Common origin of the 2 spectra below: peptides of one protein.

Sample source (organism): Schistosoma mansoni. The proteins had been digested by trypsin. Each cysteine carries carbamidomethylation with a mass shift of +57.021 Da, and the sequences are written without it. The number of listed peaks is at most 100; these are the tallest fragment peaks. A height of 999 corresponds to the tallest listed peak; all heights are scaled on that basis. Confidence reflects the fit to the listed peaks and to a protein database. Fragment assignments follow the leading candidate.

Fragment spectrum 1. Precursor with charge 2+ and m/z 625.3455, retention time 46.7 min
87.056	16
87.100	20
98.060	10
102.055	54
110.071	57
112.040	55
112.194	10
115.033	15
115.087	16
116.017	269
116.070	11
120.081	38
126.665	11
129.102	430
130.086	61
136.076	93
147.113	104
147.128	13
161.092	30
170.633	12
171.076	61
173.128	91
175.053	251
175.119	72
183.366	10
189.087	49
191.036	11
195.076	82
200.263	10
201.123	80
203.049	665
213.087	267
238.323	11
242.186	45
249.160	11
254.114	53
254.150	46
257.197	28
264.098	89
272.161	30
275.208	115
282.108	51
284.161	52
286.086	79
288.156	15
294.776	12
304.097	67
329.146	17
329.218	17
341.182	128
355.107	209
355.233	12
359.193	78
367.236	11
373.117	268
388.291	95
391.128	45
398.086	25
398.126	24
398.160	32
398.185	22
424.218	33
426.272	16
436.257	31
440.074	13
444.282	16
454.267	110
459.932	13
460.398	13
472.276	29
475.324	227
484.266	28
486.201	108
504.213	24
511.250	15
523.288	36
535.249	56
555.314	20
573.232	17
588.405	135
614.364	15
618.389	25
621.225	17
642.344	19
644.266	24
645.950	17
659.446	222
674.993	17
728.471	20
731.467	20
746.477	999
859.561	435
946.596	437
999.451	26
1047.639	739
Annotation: y(1)-H2O 129.10 | y(1)-NH3 130.09 | y(1) 147.11 | int. TS-CO 161.09 | int. TS-H2O 171.08 | int. SL-CO 173.13 | a(1) 175.05 | int. TS 189.09 | int. SL 201.12 | b(1) 203.05 | int. LK 242.19 | int. LSA-H2O 254.15 | y(2)-H2O 257.20 | int. LSA 272.16 | y(2) 275.21 | b(2)-H2O 286.09 | int. SLS 288.16 | b(2) 304.10 | int. SLK 329.22 | int. SLSA 359.19 | b(3)-H2O 373.12 | y(3) 388.29 | b(3) 391.13 | y(4) 475.32 | b(4)-H2O 486.20 | b(4) 504.21 | b(5)-H2O 573.23 | y(5) 588.41 | b(6)-H2O 644.27 | y(6) 659.45 | y(7)-H2O 728.47 | y(7) 746.48 | y(8) 859.56 | y(9) 946.60 | y(10) 1047.64
Candidate: (ac)-CTSLSALSLKK (very high, 99%)

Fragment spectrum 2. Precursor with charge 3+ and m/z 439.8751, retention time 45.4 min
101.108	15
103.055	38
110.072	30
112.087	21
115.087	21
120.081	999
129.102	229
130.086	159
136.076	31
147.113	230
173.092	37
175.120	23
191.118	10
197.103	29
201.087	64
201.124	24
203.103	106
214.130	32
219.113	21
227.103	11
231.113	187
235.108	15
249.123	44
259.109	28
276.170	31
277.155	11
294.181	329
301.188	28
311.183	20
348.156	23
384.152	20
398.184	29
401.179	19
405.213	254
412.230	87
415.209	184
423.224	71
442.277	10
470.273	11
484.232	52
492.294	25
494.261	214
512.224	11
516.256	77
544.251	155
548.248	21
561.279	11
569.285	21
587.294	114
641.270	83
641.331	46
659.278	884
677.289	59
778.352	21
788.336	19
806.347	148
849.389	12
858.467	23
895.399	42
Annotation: imm. K 101.11 | imm. R-NH3 112.09 | imm. F 120.08 | y(1)-H2O 129.10 | y(1)-NH3 130.09 | y(1) 147.11 | int. AE-CO 173.09 | int. FA-CO 191.12 | int. AE 201.09 | int. FA 219.11 | a(2) 249.12 | b(2)-H2O 259.11 | y(2)-H2O 276.17 | y(2)-NH3 277.16 | y(2) 294.18 | int. FAE 348.16 | int. RED 401.18 | y(3)-H2O 405.21 | b(3)-H2O 415.21 | y(3) 423.22 | y(4) 494.26 | b(4)-H2O 544.25 | int. FRED 548.25 | y(5) 641.33 | b(5)-H2O 659.28 | b(5) 677.29 | b(6)-H2O 806.35 | b(7) 895.40
Candidate: EFREDFAEFK (very high, 99%)

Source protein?
E2 ubiquitin-conjugating enzyme (G4V624).

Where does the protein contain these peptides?
CTSLSALSLKK (2-12), EFREDFAEFK (144-153).

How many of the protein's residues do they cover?
The coverage comes to 21 of 168 residues, or 12%.